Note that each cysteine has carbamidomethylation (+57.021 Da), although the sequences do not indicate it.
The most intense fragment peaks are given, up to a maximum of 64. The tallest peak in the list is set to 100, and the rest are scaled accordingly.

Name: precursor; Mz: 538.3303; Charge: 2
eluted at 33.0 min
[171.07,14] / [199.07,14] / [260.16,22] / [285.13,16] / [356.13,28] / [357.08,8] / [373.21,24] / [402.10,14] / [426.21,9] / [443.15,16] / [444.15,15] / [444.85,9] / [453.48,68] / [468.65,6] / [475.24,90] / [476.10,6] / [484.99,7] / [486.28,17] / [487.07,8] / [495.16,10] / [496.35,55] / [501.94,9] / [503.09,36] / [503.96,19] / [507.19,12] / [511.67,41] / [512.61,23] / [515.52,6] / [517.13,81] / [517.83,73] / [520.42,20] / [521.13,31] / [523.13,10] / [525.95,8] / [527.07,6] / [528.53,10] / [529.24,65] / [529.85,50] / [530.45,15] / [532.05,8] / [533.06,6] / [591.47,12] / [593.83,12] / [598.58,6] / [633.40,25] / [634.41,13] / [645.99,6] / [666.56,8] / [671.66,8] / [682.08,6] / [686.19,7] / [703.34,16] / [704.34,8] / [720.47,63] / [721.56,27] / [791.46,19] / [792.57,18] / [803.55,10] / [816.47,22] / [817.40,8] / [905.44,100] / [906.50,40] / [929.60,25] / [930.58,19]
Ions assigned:
- y8, 905.44
- y8++, 453.48
- p-H2O++, 529.24
- y6, 720.47
- y8 isotope, 906.50
- b4, 356.13
- y6 isotope, 721.56
- y5, 633.40
- b9, 929.60
- y3, 373.21
- b8, 816.47
- y2, 260.16
- y7, 791.46
- y4, 486.28
- b3, 285.13
- b7, 703.34
- b5, 443.15
- b2, 171.07
- y5 isotope, 634.41
- b5-NH3, 426.21
- b8 isotope, 817.40
- b4 isotope, 357.08
- b7 isotope, 704.34
- b7-NH3, 686.19
First choice: GINASFIILK, probability 50% / GINASFILLK, probability 50%
I/L variants: identical fragment masses.
Neutral mass: 1074.646 Da

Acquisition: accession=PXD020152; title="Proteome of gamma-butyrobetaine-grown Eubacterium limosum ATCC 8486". Sample species: Eubacterium limosum. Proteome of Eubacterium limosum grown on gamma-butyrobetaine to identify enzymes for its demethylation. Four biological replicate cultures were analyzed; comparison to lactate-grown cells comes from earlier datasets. Experimental condition: strain: ATCC 8486; genome: CP019962.1; material: cells; treatment: gamma-butyrobetaine as growth substrate; dose: 50 mM; medium: defined anaerobic low salt medium. Protein digestion was performed with trypsin. The experiment used Orbitrap Fusion as its mass spectrometer. Fragment masses are of low resolution, good to about 0.5 m/z.